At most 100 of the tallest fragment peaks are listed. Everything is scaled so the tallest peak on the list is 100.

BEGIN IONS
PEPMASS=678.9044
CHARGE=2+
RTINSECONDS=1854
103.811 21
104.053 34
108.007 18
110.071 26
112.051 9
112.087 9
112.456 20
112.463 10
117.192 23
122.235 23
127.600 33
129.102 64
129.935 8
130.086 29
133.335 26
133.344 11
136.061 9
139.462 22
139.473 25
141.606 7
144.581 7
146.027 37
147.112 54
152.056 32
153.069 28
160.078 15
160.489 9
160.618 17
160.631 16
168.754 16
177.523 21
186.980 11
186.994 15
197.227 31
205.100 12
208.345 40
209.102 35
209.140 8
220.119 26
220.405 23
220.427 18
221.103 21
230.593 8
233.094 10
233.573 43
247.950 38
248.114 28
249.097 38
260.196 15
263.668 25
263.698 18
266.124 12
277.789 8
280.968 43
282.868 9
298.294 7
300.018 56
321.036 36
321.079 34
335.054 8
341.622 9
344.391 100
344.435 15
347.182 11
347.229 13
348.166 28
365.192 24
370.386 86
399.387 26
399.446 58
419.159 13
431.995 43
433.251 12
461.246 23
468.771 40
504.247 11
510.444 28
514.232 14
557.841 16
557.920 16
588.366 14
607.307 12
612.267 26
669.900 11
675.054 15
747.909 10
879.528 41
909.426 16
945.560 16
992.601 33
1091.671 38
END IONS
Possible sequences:
1) QHVIYKEAKIK 0.99
Calculated monoisotopic mass: 1355.7925 Da
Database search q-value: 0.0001
From protein: Large ribosomal subunit protein bL33 (rpmG, P0A7P1)
Protein positions: 45-55
Neutral mass: 1355.794 Da
Fragment matches: y1+ (147.112), y2+ (260.196), y5+ (588.366), y7+ (879.528), y8+ (992.601), y9+ (1091.671), b2+ (266.124), b3+ (365.192), y1-H2O+ (129.102), y1-NH3+ (130.086), b2-H2O+ (248.114), b2-NH3+ (249.097), b3-H2O+ (347.182), b3-NH3+ (348.166), b4-NH3+ (461.246), prec-H2O++ (669.900), Imm-H (110.071)

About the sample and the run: The peptides result from digestion with trypsin. Spectra were acquired on Q Exactive.